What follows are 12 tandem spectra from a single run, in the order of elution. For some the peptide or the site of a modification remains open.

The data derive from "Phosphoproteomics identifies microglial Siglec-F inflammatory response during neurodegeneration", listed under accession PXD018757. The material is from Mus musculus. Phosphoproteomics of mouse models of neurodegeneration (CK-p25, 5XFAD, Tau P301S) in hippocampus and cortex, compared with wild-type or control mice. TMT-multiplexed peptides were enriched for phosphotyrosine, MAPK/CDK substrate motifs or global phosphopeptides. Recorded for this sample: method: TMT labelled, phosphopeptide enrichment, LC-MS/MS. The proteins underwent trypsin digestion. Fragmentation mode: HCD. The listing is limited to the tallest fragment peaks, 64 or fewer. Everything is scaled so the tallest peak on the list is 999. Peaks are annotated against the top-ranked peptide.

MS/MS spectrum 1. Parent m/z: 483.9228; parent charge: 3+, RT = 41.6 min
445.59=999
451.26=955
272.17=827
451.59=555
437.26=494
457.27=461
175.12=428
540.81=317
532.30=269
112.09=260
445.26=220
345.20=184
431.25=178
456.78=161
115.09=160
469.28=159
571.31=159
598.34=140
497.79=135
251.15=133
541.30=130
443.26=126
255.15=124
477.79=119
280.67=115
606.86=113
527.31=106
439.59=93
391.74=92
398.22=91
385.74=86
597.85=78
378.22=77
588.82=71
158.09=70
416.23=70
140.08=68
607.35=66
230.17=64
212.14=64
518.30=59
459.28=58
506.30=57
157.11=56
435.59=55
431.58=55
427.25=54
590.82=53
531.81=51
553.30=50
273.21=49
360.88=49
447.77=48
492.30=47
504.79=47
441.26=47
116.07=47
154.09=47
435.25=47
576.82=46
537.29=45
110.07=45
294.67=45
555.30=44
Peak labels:
112.09,imm R-NH3
157.11,y1-H2O
158.09,y1-NH3
175.12,y1
230.17,intact tag
251.15,b2++
255.15,y2-NH3
272.17,y2
294.67,b3++
345.20,b1
398.22,y4-H3PO4
451.26,prec-H3PO4+++
469.28,b6-NH3++
477.79,b6++
497.79,b7-NH3++
506.30,b7++
540.81,b8-H3PO4++
571.31,b3-NH3
Candidates, best first:
1. [+229.1629]-DRSPIRGS[+79.9663]PR	very likely, 95%

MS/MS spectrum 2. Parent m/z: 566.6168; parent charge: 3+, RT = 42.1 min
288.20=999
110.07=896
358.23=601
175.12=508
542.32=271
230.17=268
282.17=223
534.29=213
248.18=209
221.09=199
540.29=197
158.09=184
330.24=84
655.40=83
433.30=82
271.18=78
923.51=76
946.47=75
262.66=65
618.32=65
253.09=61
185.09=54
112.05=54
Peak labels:
110.07,imm H
158.09,y1-NH3
175.12,y1
185.09,internal-PS
230.17,intact tag
253.09,internal-HD
271.18,y2-NH3
288.20,y2
330.24,a1
358.23,b1
540.29,y4
542.32,b3
655.40,b4
923.51,b7-H3PO4
Candidates, best first:
1. [+229.1629]-QPSIAS[+79.9663]QHHDIR	near certain, 98%

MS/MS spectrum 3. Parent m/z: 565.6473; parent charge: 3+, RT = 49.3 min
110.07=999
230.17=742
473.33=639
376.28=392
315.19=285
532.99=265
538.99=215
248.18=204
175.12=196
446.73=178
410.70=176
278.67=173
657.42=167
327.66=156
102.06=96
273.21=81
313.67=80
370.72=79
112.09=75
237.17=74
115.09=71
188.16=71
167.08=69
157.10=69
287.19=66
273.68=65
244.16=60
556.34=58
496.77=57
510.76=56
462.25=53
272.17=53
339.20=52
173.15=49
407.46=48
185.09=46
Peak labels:
112.09,imm R-NH3
230.17,intact tag
237.17,y2++
244.16,b2++
272.17,y3-NH3++
278.67,b3-H3PO4++
327.66,b3++
370.72,b5-H3PO4++
376.28,y1
410.70,b5-H2O++
473.33,y2
510.76,b7-H2O++
532.99,prec-H3PO4+++
556.34,b3-H3PO4
657.42,y4
Candidates, best first:
1. [+229.1629]-TRS[+79.9663]PSLSPSPK[+229.1629]	very likely, 95%

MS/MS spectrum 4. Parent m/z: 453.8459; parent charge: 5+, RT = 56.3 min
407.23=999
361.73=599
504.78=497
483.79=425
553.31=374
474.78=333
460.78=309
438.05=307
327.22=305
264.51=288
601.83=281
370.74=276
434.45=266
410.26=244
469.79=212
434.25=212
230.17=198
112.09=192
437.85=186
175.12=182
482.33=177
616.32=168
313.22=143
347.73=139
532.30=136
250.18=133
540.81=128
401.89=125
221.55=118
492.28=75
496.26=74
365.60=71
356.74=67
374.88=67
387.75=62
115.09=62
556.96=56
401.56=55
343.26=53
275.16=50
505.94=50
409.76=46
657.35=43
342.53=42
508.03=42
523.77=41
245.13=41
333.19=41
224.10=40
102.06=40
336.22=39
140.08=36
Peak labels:
102.06,imm E
112.09,imm R-NH3
175.12,y1
230.17,intact tag
245.13,y2-NH3
250.18,b2++
327.22,b4++
333.19,y3
342.53,y8+++
343.26,b1
361.73,b5-H3PO4++
374.88,y9+++
407.23,y10+++
410.26,b6-H3PO4++
434.25,prec-H3PO4^5
434.45,prec-H3PO4^5 13C
474.78,b7-H3PO4++
482.33,b2-NH3
504.78,y8-NH3++
523.77,b7++
553.31,y9-NH3++
601.83,y10-NH3++
616.32,y5
Candidates, best first:
1. [+229.1629]-LRPGS[+79.9663]PEPPPRRPWASR	near certain, 99%

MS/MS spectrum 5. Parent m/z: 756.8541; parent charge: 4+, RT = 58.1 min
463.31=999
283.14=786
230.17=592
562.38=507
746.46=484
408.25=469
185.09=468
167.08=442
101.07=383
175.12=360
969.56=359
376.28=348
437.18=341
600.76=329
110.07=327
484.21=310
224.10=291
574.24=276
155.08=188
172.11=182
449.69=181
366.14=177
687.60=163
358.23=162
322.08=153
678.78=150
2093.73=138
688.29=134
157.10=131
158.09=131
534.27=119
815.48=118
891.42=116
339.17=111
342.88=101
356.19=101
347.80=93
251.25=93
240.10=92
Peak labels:
110.07,imm H
230.17,intact tag
376.28,y1
408.25,y6-H3PO4++
463.31,y2
562.38,y3
746.46,y5
815.48,b5
Candidates, best first:
1. [+229.1629]-LDFLPEMMVDHC[+57.0215]S[+79.9663]LNS[+79.9663]SPVSK[+229.1629]	likely, 65%
2. [+229.1629]-LDFLPEMMVDHC[+57.0215]SLNS[+79.9663]S[+79.9663]PVSK[+229.1629]	long shot, 15%
3. [+229.1629]-LDFLPEMMVDHC[+57.0215]S[+79.9663]LNSS[+79.9663]PVSK[+229.1629]	long shot, 5%

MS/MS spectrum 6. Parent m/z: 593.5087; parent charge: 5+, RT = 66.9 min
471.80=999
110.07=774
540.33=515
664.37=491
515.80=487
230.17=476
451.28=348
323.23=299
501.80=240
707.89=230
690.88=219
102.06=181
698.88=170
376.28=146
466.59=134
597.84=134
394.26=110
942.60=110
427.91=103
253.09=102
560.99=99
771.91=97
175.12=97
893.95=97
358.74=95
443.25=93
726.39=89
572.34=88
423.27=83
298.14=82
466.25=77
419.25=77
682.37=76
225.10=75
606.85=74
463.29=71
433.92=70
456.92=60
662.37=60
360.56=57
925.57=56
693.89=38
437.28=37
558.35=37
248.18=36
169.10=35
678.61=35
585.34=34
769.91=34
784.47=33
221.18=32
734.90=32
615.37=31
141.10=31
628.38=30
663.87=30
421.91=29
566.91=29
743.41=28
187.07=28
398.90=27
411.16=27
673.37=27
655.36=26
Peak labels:
102.06,imm E
110.07,imm H
141.10,internal-PA-CO
169.10,internal-PA
187.07,internal-GE
225.10,internal-DH-CO
230.17,intact tag
253.09,internal-DH
298.14,internal-PAE
323.23,y3++
358.74,b2++
360.56,y7+++
376.28,y1
394.26,b3++
398.90,y8+++
423.27,y5++
451.28,b4++
463.29,y6-NH3++
471.80,y6++
515.80,b5++
540.33,y7++
572.34,b6++
597.84,y8++
606.85,b7-H3PO4++
662.37,y9++
664.37,b8-H3PO4++
682.37,y10-NH3++
690.88,y10++
707.89,b9-H3PO4++
726.39,y11++
743.41,b10-H3PO4++
769.91,y12++
771.91,b11-H3PO4++
893.95,b13-H3PO4++
925.57,y6-NH3
942.60,y6
Candidates, best first:
1. [+229.1629]-K[+229.1629]EANELS[+79.9663]DSAGEDHPAELRK[+229.1629]	very likely, 95%

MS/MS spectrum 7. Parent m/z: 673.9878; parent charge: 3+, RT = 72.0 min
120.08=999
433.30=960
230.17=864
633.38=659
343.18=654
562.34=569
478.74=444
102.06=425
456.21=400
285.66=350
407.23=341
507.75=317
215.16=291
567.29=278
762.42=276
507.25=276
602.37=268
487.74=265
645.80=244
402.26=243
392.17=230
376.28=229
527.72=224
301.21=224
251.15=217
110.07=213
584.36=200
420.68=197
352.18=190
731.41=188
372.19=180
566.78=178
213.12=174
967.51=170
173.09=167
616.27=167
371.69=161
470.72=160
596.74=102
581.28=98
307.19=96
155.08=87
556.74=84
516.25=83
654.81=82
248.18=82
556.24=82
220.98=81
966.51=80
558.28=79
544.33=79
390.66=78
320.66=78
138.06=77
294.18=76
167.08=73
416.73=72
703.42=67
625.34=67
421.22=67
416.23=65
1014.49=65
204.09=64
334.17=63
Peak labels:
102.06,imm E
120.08,imm F
230.17,intact tag
251.15,b2++
285.66,b3-H3PO4++
343.18,b4-H3PO4++
371.69,b5-H3PO4++
376.28,y1
392.17,b4++
420.68,b5++
421.22,b6-H3PO4++
433.30,y2
478.74,b7-H3PO4++
507.25,b8-H3PO4++
507.75,b8-H3PO4++ 13C
527.72,b7++
544.33,y3-H2O
556.24,b8++
556.74,b8++ 13C
562.34,y3
633.38,y4
762.42,y5
966.51,y7
Candidates, best first:
1. [+229.1629]-RDS[+79.9663]DGVDGFEAEGK[+229.1629]	near certain, 99%

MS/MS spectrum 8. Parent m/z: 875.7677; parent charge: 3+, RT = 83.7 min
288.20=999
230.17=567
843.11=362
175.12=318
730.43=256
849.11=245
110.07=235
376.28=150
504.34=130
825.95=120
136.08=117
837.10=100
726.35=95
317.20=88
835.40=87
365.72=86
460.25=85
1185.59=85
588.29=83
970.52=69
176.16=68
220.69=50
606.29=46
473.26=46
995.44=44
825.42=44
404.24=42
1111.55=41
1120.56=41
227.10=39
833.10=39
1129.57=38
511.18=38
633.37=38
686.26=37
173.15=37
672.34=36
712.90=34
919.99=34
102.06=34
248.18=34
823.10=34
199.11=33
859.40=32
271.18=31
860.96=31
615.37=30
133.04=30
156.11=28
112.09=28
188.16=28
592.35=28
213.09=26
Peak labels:
102.06,imm E
110.07,imm H
112.09,imm R-NH3
175.12,y1
199.11,internal-TP
227.10,internal-PE
230.17,intact tag
271.18,y2-NH3
288.20,y2
317.20,b1
404.24,b2
460.25,y4
473.26,b3-H3PO4
588.29,b4-H3PO4
686.26,b4
712.90,y10++
726.35,y6
825.42,y7
825.95,y12++
843.11,prec-H3PO4+++
919.99,y14++
970.52,y15++
1120.56,b17-H3PO4++
Candidates, best first:
1. [+229.1629]-SSS[+79.9663]DTSTPEELK[+229.1629]VHEGDLR	very likely, 85%
2. [+229.1629]-SSSDT[+79.9663]STPEELK[+229.1629]VHEGDLR	long shot, 5%

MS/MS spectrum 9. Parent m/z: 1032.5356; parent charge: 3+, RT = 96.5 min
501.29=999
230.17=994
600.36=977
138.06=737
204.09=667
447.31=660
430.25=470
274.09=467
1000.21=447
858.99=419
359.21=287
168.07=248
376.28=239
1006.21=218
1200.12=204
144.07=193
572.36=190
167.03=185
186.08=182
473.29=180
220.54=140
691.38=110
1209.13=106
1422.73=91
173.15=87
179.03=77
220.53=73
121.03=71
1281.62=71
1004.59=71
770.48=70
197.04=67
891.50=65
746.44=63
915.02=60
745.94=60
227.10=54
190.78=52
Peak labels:
227.10,internal-PE
230.17,intact tag
359.21,b1
376.28,y1
430.25,b2
447.31,y2
473.29,a3
501.29,b3
572.36,a4
600.36,b4
691.38,y4
745.94,y9++
746.44,y9++ 13C
858.99,y11++
891.50,y6
1004.59,y7
1281.62,b11-H3PO4
Candidates, best first:
1. [+229.1629]-EAAVPEEEGGT[+79.9663]PEK[+229.1629]EISIEDAK[+229.1629]	near certain, 99%

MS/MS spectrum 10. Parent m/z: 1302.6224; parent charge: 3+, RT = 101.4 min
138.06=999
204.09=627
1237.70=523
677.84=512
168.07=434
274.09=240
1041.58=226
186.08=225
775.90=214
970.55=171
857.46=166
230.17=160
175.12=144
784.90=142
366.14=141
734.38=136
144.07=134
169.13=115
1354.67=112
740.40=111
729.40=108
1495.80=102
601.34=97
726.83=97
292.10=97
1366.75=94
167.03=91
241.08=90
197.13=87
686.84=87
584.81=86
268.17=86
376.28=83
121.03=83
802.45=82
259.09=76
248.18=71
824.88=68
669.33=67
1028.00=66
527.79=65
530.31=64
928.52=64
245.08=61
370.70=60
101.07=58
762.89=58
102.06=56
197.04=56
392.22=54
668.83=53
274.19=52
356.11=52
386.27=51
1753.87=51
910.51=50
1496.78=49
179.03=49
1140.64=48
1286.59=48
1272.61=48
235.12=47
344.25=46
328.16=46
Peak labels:
101.07,imm Q
102.06,imm E
175.12,y1
230.17,intact tag
268.17,internal-PVA
274.19,y2
328.16,internal-QQA
370.70,b5-H3PO4++
386.27,b1
527.79,b9-H3PO4++
530.31,y4
584.81,b10-H3PO4++
601.34,y5
677.84,b12-H3PO4++
726.83,b12++
729.40,y6
734.38,b13-H3PO4++
740.40,b5-H3PO4
784.90,b14-H3PO4++
824.88,b14-H2O++
857.46,y7
910.51,b7-H3PO4
970.55,y8
1028.00,b18-H3PO4++
1041.58,y9
1140.64,y10
1237.70,y11
1354.67,b12-H3PO4
1366.75,y12
1495.80,y13
1753.87,y15
Candidates, best first:
1. [+229.1629]-RGNNS[+79.9663]AVGSNADLTIEEDEEEEPVALQQAQQVR	likely, 75%
2. [+229.1629]-RGNNSAVGS[+79.9663]NADLTIEEDEEEEPVALQQAQQVR	long shot, 25%

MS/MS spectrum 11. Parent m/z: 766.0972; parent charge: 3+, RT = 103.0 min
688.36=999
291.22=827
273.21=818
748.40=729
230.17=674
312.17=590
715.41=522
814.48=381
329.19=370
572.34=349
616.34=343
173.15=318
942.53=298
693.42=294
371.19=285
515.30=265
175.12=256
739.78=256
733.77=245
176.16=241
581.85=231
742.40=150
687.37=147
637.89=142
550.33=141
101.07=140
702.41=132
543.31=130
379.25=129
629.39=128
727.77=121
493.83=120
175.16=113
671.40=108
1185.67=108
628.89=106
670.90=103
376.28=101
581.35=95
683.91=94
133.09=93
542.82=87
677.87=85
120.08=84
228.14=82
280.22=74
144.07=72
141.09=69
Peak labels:
101.07,imm Q
175.12,y1
230.17,intact tag
312.17,y3-NH3
329.19,y3
379.25,b3-H3PO4++
515.30,y5
572.34,b7-H3PO4++
616.34,y6
628.89,b8-H3PO4++
629.39,b8-H3PO4++ 13C
677.87,b8++
715.41,y7
814.48,y8
942.53,y9
Candidates, best first:
1. [+229.1629]-K[+229.1629]TS[+79.9663]SGLELQVVTSVPGR	likely, 70%
2. [+229.1629]-K[+229.1629]T[+79.9663]SSGLELQVVTSVPGR	long shot, 20%
3. [+229.1629]-K[+229.1629]TSS[+79.9663]GLELQVVTSVPGR	long shot, 5%

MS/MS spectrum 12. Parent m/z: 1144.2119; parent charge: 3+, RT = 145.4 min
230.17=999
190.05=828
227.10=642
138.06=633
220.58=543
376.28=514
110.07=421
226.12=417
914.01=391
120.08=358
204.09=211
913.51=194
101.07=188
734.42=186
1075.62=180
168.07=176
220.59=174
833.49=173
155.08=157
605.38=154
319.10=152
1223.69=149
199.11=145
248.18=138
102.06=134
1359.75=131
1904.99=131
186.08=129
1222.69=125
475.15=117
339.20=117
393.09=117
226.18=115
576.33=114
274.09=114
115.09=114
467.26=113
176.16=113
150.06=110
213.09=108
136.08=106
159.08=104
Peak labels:
101.07,imm Q
102.06,imm E
110.07,imm H
120.08,imm F
190.05,b1
230.17,intact tag
319.10,b2
339.20,internal-PQL
376.28,y1
467.26,internal-PQLQ
475.15,b4-H3PO4
605.38,y3
734.42,y4
833.49,y5
913.51,y13++
914.01,y13++ 13C
1075.62,y7
1222.69,y8
1223.69,y8 13C
1359.75,y9
Candidates, best first:
1. [+42.0106]-M[+15.9949]ES[+79.9663]STSSSGSALGAVDPQLQHFIEVETQK[+229.1629]	long shot, 15%
2. [+42.0106]-M[+15.9949]ESS[+79.9663]TSSSGSALGAVDPQLQHFIEVETQK[+229.1629]	long shot, 15%
3. [+42.0106]-M[+15.9949]ESSTSSSGS[+79.9663]ALGAVDPQLQHFIEVETQK[+229.1629]	long shot, 15%
4. [+42.0106]-M[+15.9949]ESSTSS[+79.9663]SGSALGAVDPQLQHFIEVETQK[+229.1629]	long shot, 10%
5. none of these	toss-up, 45%